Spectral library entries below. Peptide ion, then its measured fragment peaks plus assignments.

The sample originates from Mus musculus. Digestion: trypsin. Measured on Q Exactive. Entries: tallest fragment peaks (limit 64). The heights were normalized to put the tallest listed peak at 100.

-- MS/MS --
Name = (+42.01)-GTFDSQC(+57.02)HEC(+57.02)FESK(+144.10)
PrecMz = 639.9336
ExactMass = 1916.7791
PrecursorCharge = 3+
mass, int, Ion
101.071, 10, imm Q
110.071, 47, imm H
120.081, 90, imm F
136.076, 16, 
145.109, 33, whole tag
146.064, 11, 
155.081, 12, 
174.058, 20, 
175.119, 31, 
184.072, 25, 
189.135, 9, 
201.087, 9, b2
202.082, 10, 
216.098, 10, 
221.128, 22, 
228.183, 12, 
246.156, 11, 
260.138, 11, 
263.102, 11, 
267.109, 10, 
288.101, 20, 
291.215, 100, y1
298.096, 11, 
302.150, 56, 
330.144, 10, b3-H2O
348.236, 76, 
357.122, 46, 
375.133, 10, 
378.247, 57, y2
388.268, 15, 
404.300, 12, 
412.242, 22, 
428.160, 19, 
440.238, 24, 
445.172, 12, b4-H2O
461.320, 32, 
488.283, 10, 
489.279, 16, y3-H2O
497.260, 10, 
499.274, 9, 
507.289, 18, y3
509.259, 65, 
527.270, 38, 
540.749, 19, y7^2
572.352, 8, 
590.364, 24, 
612.359, 18, 
619.269, 10, 
620.766, 10, y8^2
622.343, 28, 
654.358, 22, y4
705.391, 29, 
728.310, 11, y10^2
776.430, 14, 
814.392, 37, y5
833.449, 62, 
904.488, 18, 
925.419, 12, y6-H2O
943.431, 32, y6
991.517, 11, 
1006.525, 11, 
1080.488, 17, y7
1133.496, 11, 
1134.526, 11, 
Confidence: 99%